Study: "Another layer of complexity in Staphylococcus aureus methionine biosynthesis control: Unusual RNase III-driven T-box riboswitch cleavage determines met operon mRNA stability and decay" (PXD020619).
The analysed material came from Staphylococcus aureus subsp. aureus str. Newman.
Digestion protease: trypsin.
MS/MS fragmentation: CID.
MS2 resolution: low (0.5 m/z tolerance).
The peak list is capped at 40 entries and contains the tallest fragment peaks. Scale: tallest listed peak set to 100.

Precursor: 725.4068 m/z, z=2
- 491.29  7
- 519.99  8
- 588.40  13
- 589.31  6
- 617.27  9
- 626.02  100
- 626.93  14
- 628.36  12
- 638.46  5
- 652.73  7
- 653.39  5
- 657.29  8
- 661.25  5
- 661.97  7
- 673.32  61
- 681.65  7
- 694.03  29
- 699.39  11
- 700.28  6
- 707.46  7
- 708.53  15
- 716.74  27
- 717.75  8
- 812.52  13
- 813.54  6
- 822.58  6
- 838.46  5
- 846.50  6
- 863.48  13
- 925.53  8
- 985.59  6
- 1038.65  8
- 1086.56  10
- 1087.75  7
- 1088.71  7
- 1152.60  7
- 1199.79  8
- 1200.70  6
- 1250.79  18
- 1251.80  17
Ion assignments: [(491.29, "y4"), (628.36, "y5 +H"), (699.39, "y6 +A"), (812.52, "y7 +L"), (925.53, "y8 +I"), (1038.65, "y9 +L"), (519.99, "y9 2+"), (1250.79, "y11 +PD"), (626.02, "y11 2+"), (638.46, "b6"), (822.58, "b8 +LA"), (1088.71, "b10 +HE"), (588.40, "b11 2+ +S"), (716.74, "prec-H2O 2+"), (700.28, "y6 iso1"), (813.54, "y7 iso1"), (1251.80, "y11 iso1")]
ID: AKPDLILAHESQK (0.99)
Calculated monoisotopic mass: 1448.7987 Da; Error: +0.2 ppm; Share of listed intensity explained: 52%; Bond coverage: 9 of 12; Protein: Iron compound ABC transporter, iron compound-binding protein (NWMN_0581, A0A0H3K6J6); Residues: 95-107; Observed mass: 1448.799 Da; Residues whose order the peaks leave open: A1-K2, P3-D4, Q12-K13